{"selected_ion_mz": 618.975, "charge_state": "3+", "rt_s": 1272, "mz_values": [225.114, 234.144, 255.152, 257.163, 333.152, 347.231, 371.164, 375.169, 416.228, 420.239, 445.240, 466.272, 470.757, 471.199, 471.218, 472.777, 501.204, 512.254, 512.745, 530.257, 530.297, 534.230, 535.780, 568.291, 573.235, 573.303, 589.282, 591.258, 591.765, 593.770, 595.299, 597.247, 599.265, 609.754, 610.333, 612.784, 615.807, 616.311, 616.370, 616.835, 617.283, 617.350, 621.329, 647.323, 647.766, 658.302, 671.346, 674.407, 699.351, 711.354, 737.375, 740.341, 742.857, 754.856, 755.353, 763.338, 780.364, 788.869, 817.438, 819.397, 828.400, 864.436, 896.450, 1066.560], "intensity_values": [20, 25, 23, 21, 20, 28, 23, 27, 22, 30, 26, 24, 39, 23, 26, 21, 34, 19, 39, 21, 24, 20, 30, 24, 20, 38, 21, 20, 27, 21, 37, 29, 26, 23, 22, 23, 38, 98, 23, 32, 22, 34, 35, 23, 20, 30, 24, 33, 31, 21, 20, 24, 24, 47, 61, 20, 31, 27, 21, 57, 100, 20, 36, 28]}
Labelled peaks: 234.144 y2; 347.231 y3; 470.757 y8^2+; 591.258 b10^2+; 595.299 y15^3+; 671.346 b6; 674.407 y6; 699.351 y12^2+; 754.856 b13^2+; 755.353 y13-NH3^2+; 819.397 y14-H2O^2+; 828.400 y14^2+
Sequences that fit:
#1 AKEEGRDEHEIVDLSK - 0.90
Modifications: none
Calculated monoisotopic mass: 1853.9119 Da
Share of listed intensity explained: 27%
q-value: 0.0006
Protein match: Non-specific phospholipase C3 (NPC3, Q9SRQ6)
Location: 485-500
Organism: Arabidopsis thaliana
Measured neutral mass: 1853.903 Da
Stretches of unproven order: G5-R6, D7-E8, H9-E10, I11-D13, S15-K16

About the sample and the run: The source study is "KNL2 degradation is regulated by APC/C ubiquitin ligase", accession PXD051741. The sample was prepared from Arabidopsis thaliana. Sample conditions: extract: IgG bead affinity purification, in-gel tryptic digest. The digesting enzyme was trypsin. Spectra were acquired on maXis.